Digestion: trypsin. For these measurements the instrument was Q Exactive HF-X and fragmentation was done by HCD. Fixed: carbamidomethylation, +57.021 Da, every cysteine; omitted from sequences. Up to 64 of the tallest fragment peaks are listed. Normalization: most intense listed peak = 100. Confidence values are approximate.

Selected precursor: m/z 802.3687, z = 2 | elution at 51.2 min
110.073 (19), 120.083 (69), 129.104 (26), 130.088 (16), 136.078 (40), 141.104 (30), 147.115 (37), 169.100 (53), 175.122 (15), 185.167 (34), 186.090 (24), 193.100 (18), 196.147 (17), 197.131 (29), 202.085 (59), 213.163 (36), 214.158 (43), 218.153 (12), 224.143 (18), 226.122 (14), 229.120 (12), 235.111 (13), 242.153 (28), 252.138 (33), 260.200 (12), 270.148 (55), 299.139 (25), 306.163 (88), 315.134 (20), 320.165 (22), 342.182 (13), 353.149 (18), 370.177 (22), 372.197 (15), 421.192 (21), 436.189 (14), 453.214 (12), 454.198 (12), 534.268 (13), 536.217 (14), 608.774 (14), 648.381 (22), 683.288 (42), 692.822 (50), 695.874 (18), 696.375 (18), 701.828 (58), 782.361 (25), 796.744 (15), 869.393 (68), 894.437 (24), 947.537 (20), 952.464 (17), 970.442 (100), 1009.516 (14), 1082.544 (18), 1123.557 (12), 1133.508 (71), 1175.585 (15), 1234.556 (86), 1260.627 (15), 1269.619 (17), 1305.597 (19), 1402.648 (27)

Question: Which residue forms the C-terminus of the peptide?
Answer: It is arginine (R).

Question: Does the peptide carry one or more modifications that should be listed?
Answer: No.

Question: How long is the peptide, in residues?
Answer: Number of residues: 14.

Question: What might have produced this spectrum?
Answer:
* SNPATYTSVFDDMR - secure, 99%

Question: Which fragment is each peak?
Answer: 970.442 y8; 306.163 y2; 1234.556 y10; 1133.508 y9; 120.083 imm. F; 869.393 y7; 202.085 b2; 701.828 y12++; 270.148 int PAT; 169.100 int PA; 692.822 y12-H2O++; 683.288 y5; 136.078 imm. Y; 252.138 int PAT-H2O; 141.104 int PA-CO; 1402.648 y12; 299.139 b3; 782.361 y6; 370.177 b4; 421.192 y3; 1305.597 y11; 353.149 b4-NH3; 175.122 y1; 536.217 y4; 608.774 y10-H2O++; 342.182 a4; 453.214 b5-H2O; 454.198 b5-NH3

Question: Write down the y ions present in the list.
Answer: y1, y2, y3, y4, y5, y6, y7, y8, y9, y10, y11 and y12.

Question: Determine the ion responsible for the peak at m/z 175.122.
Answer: m/z 175.122, ion y1, the last residue (R), charge 1+.